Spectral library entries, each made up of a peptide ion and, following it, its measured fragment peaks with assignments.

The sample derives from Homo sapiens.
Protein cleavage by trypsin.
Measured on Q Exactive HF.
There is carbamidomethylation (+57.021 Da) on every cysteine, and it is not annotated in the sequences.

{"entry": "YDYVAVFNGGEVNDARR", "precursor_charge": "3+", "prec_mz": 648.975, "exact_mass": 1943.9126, "mz": [110.07, 119.05, 120.08, 129.10, 130.09, 136.07, 141.10, 143.12, 147.11, 155.08, 159.09, 169.10, 169.13, 171.11, 173.13, 175.12, 185.16, 186.09, 197.13, 201.12, 207.11, 215.14, 221.13, 229.12, 233.09, 233.13, 235.14, 244.17, 249.16, 251.10, 261.13, 263.14, 268.16, 279.10, 332.16, 334.18, 378.16, 402.26, 414.27, 442.16, 449.20, 487.25, 544.26, 617.80, 667.33, 694.34, 702.85, 713.40, 747.41, 752.38, 794.33, 819.91, 833.91, 842.44, 865.37, 891.43, 956.45, 965.49, 966.41, 967.43, 1037.44, 1070.50, 1160.51, 1217.56], "rel_int": [14, 3, 39, 22, 6, 100, 4, 10, 13, 5, 7, 5, 7, 11, 6, 20, 6, 3, 6, 7, 4, 5, 4, 3, 7, 14, 9, 4, 6, 14, 5, 7, 5, 22, 4, 5, 4, 7, 9, 10, 3, 5, 8, 25, 24, 5, 63, 6, 3, 22, 5, 4, 23, 3, 5, 10, 4, 5, 8, 4, 11, 5, 3, 4], "ann": ["", "", "immonium F", "", "", "immonium Y", "", "int VA-CO", "", "", "", "", "", "int VA", "", "y1", "", "", "", "int EV-CO", "", "", "", "int EV", "", "", "int YV-CO", "", "", "a2", "", "int YV", "", "b2", "", "int YVA", "int DYV", "y3", "", "b3", "int DYVA", "y9++", "y10++", "y11++", "y12++", "y13-NH3++", "y13++", "", "", "y14++", "", "", "y15++", "", "", "y16++", "y9-NH3", "", "", "", "", "y10-NH3", "", "y11-NH3"]}
Estimated probability: 99%

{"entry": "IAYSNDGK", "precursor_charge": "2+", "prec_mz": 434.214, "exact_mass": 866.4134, "mz": [110.07, 110.10, 112.09, 115.09, 116.07, 118.09, 120.08, 127.09, 129.07, 129.10, 130.09, 133.06, 136.08, 141.10, 143.08, 147.11, 154.09, 155.08, 157.13, 158.09, 159.08, 167.08, 171.11, 172.10, 175.12, 185.13, 187.11, 192.12, 197.13, 204.13, 207.11, 226.16, 242.66, 248.07, 270.18, 276.07, 283.18, 288.19, 313.61, 315.69, 319.16, 347.15, 361.15, 361.64, 369.23, 370.15, 379.26, 380.21, 416.18, 416.68, 425.19, 425.69, 444.73, 456.26, 461.25, 495.25, 520.24, 532.28, 629.34, 654.29, 683.30, 709.28, 724.42, 754.34], "rel_int": [36, 7, 12, 19, 7, 10, 21, 33, 9, 100, 21, 41, 68, 7, 7, 28, 66, 33, 59, 12, 12, 8, 10, 31, 77, 25, 9, 11, 47, 31, 8, 22, 16, 8, 9, 18, 10, 27, 9, 7, 17, 10, 12, 8, 13, 15, 8, 10, 9, 12, 23, 18, 8, 11, 9, 7, 37, 11, 88, 7, 57, 7, 12, 50], "ann": ["", "", "", "", "", "", "", "", "", "y1-H2O", "y1-NH3", "", "immonium Y", "", "", "y1", "", "", "a2", "", "", "", "", "", "", "b2", "y2-NH3", "", "", "y2", "", "", "", "", "", "", "", "", "", "", "y3", "", "", "", "", "", "", "", "y4-NH3", "", "", "", "", "", "", "", "y5", "", "", "", "y6", "", "", "y7"]}
Estimated probability: 99%

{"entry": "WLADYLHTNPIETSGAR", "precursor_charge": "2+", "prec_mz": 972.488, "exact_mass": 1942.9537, "mz": [110.07, 120.08, 126.06, 129.10, 130.09, 136.08, 138.06, 147.11, 159.09, 173.13, 175.12, 185.17, 189.09, 199.11, 201.12, 213.16, 227.10, 229.12, 244.17, 255.15, 272.17, 300.17, 350.14, 463.23, 486.24, 491.26, 574.33, 591.80, 620.30, 649.30, 717.37, 729.87, 814.40, 822.91, 830.43, 871.44, 899.44, 944.48, 955.48, 963.48, 963.98, 1045.53, 1047.51, 1114.53, 1141.55, 1155.52, 1157.55, 1158.56, 1178.61, 1182.58, 1206.56, 1244.57, 1292.62, 1293.63, 1295.66, 1296.68, 1322.58, 1336.58, 1455.68, 1456.68, 1458.73, 1527.77, 1642.74, 1644.78], "rel_int": [56, 40, 14, 64, 22, 55, 18, 32, 18, 12, 63, 18, 12, 12, 15, 20, 23, 20, 24, 18, 37, 24, 12, 14, 20, 14, 16, 24, 17, 18, 12, 19, 17, 25, 61, 18, 23, 64, 13, 31, 43, 86, 13, 15, 14, 15, 22, 27, 12, 100, 14, 12, 23, 24, 38, 20, 14, 13, 17, 18, 17, 14, 12, 24], "ann": ["immonium H", "", "", "", "", "immonium Y", "", "", "immonium W", "", "y1", "", "int TS", "", "", "", "", "", "", "", "a2", "b2", "int ADY", "", "b4", "y5", "", "y11++", "y6", "b5", "", "y13++", "y15-NH3++", "y15++", "y8", "a7", "b7", "y9", "", "prec-H2O++", "prec-NH3++", "y10", "", "b9", "", "", "", "", "", "y11", "", "", "", "", "y12", "", "", "", "", "", "y13", "", "", "y15"]}
Estimated probability: 99%

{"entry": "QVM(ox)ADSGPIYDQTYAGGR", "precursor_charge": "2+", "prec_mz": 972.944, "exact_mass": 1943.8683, "mz": [110.07, 129.10, 138.06, 159.09, 175.12, 182.13, 183.11, 183.15, 191.09, 200.14, 204.09, 210.12, 219.08, 228.13, 232.14, 270.11, 289.16, 293.16, 294.15, 311.17, 334.11, 357.16, 358.14, 360.20, 375.17, 379.16, 428.20, 429.18, 478.24, 479.23, 480.21, 523.26, 543.22, 544.21, 567.24, 620.80, 624.31, 631.24, 670.25, 735.35, 752.37, 867.40, 922.93, 931.94, 932.44, 941.46, 955.46, 963.94, 964.44, 1026.52, 1030.46, 1090.52, 1143.54, 1240.60, 1297.62, 1367.64, 1384.65, 1482.67, 1499.68, 1570.72, 1653.76, 1717.75, 1718.75, 1719.70], "rel_int": [5, 5, 9, 6, 14, 23, 21, 11, 6, 44, 7, 16, 19, 18, 6, 5, 29, 5, 6, 6, 15, 16, 100, 30, 16, 8, 6, 14, 7, 12, 13, 22, 13, 22, 6, 6, 20, 7, 9, 10, 53, 46, 5, 31, 46, 7, 8, 25, 39, 6, 71, 9, 9, 74, 64, 5, 70, 5, 37, 37, 21, 10, 16, 5], "ann": ["", "", "", "", "y1", "", "", "", "int M(ox)A-CO", "a2", "", "b2-H2O", "int M(ox)A", "b2", "y2", "", "y3", "", "", "b3-CH4SO", "int M(ox)AD", "b3-H2O", "b3-NH3", "y4", "b3", "", "b4-H2O", "b4-NH3", "", "", "", "y5", "b5-H2O", "b5-NH3", "", "y11++", "y6", "b6-NH3", "", "", "y7", "y8", "", "", "", "", "", "prec-H2O++", "prec-NH3++", "", "y9", "", "y10", "y11", "y12", "", "y13", "", "y14", "y15", "", "y16", "y16 isotope", ""]}
Estimated probability: 99%

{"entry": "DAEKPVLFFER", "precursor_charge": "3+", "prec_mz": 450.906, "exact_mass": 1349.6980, "mz": [110.07, 112.09, 112.33, 115.09, 116.07, 120.08, 128.11, 129.07, 129.10, 130.09, 133.09, 136.08, 141.07, 141.10, 147.11, 157.13, 158.09, 159.08, 159.09, 169.13, 171.11, 175.12, 185.13, 185.16, 187.07, 197.13, 199.18, 201.12, 227.18, 233.17, 240.14, 249.12, 252.71, 253.82, 254.15, 261.16, 267.15, 285.14, 287.14, 295.15, 304.16, 310.21, 316.11, 322.19, 325.22, 426.27, 454.26, 471.23, 541.27, 564.32, 565.32, 598.30, 602.35, 612.33, 640.33, 668.35, 711.38, 712.40, 781.42, 788.42, 907.51], "rel_int": [10, 3, 3, 5, 4, 100, 3, 7, 41, 6, 5, 9, 6, 4, 12, 8, 7, 31, 6, 12, 4, 46, 5, 5, 14, 7, 7, 7, 5, 6, 10, 6, 4, 4, 4, 5, 7, 11, 7, 5, 17, 6, 5, 16, 6, 5, 5, 5, 4, 8, 8, 55, 5, 4, 21, 5, 17, 4, 4, 4, 11], "ann": ["", "immonium R-NH3", "", "", "", "immonium F", "", "", "", "", "", "", "", "", "", "", "y1-NH3", "a2", "", "int PV-CO", "", "y1", "", "", "b2", "int PV", "", "", "", "int LF-CO", "", "", "", "", "", "int LF", "int FF-CO", "", "y2-NH3", "int FF", "y2", "int PVL", "b3", "", "int KPV", "", "y7++", "", "b5", "", "", "y4", "", "a6", "b6", "", "y5", "", "", "", "y7"]}
Estimated probability: 99%